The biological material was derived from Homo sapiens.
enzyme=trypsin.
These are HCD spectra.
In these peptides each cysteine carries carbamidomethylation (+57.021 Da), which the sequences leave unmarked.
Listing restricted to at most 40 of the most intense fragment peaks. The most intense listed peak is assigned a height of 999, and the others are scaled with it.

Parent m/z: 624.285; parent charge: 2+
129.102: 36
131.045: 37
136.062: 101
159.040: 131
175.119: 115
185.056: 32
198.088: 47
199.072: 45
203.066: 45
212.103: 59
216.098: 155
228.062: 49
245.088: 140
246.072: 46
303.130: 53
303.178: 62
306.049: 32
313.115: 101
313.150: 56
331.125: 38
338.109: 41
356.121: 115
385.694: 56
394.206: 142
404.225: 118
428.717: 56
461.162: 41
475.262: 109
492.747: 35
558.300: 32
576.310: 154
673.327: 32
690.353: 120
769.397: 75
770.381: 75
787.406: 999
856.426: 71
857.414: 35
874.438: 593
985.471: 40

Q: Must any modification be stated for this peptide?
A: Yes (carbamylation on the N-terminus).

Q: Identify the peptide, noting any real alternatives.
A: (+43.01)-DSQSPNTATQR [99%]

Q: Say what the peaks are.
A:
| m/z | ion |
|---|---|
| 131.045 | a1 |
| 159.040 | b1 |
| 175.119 | y1 |
| 198.088 | int SQ-H2O |
| 212.103 | int PN |
| 216.098 | int SQ |
| 228.062 | b2-H2O |
| 246.072 | b2 |
| 303.130 | int SQS |
| 303.178 | y2 |
| 313.150 | int QSP |
| 356.121 | b3-H2O |
| 385.694 | y7-NH3 2+ |
| 394.206 | y7 2+ |
| 404.225 | y3 |
| 428.717 | y8-H2O 2+ |
| 461.162 | b4 |
| 475.262 | y4 |
| 492.747 | y9-H2O 2+ |
| 558.300 | y5-H2O |
| 576.310 | y5 |
| 673.327 | y6-NH3 |
| 690.353 | y6 |
| 769.397 | y7-H2O |
| 770.381 | y7-NH3 |
| 787.406 | y7 |
| 856.426 | y8-H2O |
| 857.414 | y8-NH3 |
| 874.438 | y8 |
| 985.471 | y9-NH3 |

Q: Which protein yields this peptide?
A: Transportin-2 (TNPO2, O14787), residues 19 to 29.

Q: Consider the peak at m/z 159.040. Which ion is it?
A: The identity of the m/z 159.040 peak is b1: the first residue (D), charge 1+.

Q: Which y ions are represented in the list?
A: y1, y2, y3, y4, y5, y6, y7 and y8.

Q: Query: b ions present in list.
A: b1, b2 and b4.